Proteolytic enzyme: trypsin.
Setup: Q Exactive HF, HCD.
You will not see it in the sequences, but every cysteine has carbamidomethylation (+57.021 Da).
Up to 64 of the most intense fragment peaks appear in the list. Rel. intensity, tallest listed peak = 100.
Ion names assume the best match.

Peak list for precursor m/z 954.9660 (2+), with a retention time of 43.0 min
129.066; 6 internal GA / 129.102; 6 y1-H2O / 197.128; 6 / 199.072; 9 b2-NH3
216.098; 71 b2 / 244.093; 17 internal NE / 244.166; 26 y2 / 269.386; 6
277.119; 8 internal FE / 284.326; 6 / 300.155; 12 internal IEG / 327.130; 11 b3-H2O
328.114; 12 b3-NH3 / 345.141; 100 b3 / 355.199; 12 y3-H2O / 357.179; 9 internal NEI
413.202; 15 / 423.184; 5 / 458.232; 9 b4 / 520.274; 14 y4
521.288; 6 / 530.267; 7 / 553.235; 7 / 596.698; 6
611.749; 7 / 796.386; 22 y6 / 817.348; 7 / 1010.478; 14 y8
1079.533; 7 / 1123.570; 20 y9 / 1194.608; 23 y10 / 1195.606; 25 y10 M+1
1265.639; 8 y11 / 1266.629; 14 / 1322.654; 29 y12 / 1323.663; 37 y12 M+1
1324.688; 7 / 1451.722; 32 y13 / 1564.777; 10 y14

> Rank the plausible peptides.
TNEIEGAALDVFEFEPK
Conf.: 0.99

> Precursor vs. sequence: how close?
The calculated m/z is 954.9649, so the error is +1.1 ppm.